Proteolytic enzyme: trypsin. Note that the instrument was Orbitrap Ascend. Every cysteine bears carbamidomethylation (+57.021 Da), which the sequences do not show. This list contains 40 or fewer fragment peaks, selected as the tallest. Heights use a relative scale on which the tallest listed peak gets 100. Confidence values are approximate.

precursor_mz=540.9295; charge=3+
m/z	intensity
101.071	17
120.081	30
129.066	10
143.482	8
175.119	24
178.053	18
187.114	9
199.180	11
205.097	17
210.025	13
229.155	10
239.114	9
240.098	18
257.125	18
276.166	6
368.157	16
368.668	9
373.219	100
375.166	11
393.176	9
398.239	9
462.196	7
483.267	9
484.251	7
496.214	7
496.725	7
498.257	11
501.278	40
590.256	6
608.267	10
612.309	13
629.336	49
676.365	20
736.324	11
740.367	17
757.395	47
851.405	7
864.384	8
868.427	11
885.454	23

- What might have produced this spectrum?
  FGSTSQQQQQQPTR
Estimated confidence: very high

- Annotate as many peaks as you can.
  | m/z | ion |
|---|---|
| 373.219 | y3 |
| 629.336 | y5 |
| 757.395 | y6 |
| 501.278 | y4 |
| 120.081 | imm F |
| 175.119 | y1 |
| 885.454 | y7 |
| 257.125 | internal QQ |
| 740.367 | y6-NH3 |
| 205.097 | b2 |
| 101.071 | imm Q |
| 612.309 | y5-NH3 |
| 498.257 | y8-H2O++ |
| 868.427 | y7-NH3 |
| 736.324 | b7 |
| 375.166 | b4-H2O |
| 608.267 | b6 |
| 393.176 | b4 |
| 187.114 | y3++ |
| 483.267 | y4-H2O |
| 864.384 | b8 |
| 462.196 | b5-H2O |
| 484.251 | y4-NH3 |
| 590.256 | b6-H2O |
| 276.166 | y2 |